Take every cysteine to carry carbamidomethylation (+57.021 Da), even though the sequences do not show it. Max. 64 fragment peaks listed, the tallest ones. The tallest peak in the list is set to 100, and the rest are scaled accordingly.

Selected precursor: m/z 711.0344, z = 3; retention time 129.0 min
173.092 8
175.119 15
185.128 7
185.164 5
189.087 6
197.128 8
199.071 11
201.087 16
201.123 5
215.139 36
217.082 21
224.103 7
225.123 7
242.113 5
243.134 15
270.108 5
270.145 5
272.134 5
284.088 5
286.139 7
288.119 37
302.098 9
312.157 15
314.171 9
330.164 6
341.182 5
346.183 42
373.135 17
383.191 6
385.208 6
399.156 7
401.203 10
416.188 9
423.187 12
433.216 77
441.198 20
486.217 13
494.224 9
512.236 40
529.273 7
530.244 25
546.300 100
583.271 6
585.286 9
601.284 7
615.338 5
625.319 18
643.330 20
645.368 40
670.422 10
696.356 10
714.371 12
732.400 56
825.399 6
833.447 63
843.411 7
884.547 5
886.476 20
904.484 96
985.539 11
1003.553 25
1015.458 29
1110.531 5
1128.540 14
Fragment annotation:
- y1, 175.119
- y3, 346.183
- y4, 433.216
- y5, 546.300
- y6, 645.368
- y7, 732.400
- y8, 833.447
- y9, 904.484
- y10, 1003.553
- b2, 243.134
- b3, 330.164
- b5, 530.244
- b6, 643.330
- b7, 714.371
- b8, 843.411
- b10, 1015.458
- b11, 1128.540
- y2-NH3, 272.134
- y4-NH3, 416.188
- y5-NH3, 529.273
- y9-H2O, 886.476
- y10-H2O, 985.539
- b2-H2O, 225.123
- b3-H2O, 312.157
- b4-H2O, 441.198
- b5-H2O, 512.236
- b6-H2O, 625.319
- b7-H2O, 696.356
- b8-H2O, 825.399
- b11-H2O, 1110.531
- a2, 215.139
- a6, 615.338
- int AT, 173.092
- int AI, 185.128
- int TS, 189.087
- int SE-H2O, 199.071
- int EA, 201.087
- int LS, 201.123
- int SE, 217.082
- int SEA-H2O, 270.108
- int EGD-H2O, 284.088
- int GDL, 286.139
- int SEA, 288.119
- int EGD, 302.098
- int EAI, 314.171
- int AEGD, 373.135
- int EAIA, 385.208
- int LSEA, 401.203
Ranked matches:
* ELSEAIAEGDLVATSVLSGNR (confidence 0.50)
* EISEAIAEGDLVATSVLSGNR (confidence 0.50)
Neutral mass: 2130.081 Da

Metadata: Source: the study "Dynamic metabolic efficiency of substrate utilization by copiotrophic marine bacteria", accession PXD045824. Species in the dataset: Alteromonas macleodii and Ruegeria pomeroyi DSS-3. Sample conditions: strain: DSS-3; material: cells; medium: acetate. The sample was digested using trypsin. Measured on Orbitrap Fusion.